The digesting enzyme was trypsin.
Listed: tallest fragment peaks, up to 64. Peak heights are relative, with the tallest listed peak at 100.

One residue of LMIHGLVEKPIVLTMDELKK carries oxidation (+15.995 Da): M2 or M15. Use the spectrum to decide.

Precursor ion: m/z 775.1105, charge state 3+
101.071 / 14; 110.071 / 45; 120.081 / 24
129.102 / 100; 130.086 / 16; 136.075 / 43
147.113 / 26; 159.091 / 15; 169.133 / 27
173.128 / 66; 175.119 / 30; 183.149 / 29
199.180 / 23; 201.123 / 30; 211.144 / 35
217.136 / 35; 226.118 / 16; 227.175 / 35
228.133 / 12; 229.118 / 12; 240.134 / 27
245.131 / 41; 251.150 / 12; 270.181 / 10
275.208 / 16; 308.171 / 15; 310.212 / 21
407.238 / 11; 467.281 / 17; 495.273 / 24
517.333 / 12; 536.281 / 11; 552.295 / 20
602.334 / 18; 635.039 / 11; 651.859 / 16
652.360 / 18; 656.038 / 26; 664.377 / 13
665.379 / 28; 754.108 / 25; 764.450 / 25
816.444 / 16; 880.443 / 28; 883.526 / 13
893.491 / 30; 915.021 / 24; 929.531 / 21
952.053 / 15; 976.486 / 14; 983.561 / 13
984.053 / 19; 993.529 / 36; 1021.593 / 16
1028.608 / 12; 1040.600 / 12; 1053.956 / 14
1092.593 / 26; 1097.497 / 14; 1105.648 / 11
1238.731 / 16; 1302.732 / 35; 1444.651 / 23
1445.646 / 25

ion(s): b2 at 245.131, y8 at 993.529 and y11 at 1302.732 | fits: M15 | does not fit: M2. Modified at M15: LMIHGLVEKPIVLTM[+15.9949]DELKK.

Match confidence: high
Fragment assignments: {"y1-H2O": 129.102, "immonium H": 110.071, "b2": 245.131, "y8": 993.529, "a2": 217.136, "y11": 1302.732, "b8": 893.491, "y7": 880.443, "b6": 665.379, "y1": 147.113, "y9": 1092.593, "y17³⁺": 656.038, "b7": 764.450, "b4": 495.273, "y16²⁺": 915.021, "y8-CH4SO": 929.531, "internal-PIV": 310.212, "b5": 552.295, "a4": 467.281, "y2": 275.208, "y7-CH4SO": 816.444, "y11-CH4SO": 1238.731, "b9": 1021.593, "y1-NH3": 130.086, "y5-NH3²⁺": 308.171, "y17²⁺": 983.561, "y4": 517.333, "internal-HGLV": 407.238, "internal-GLV": 270.181}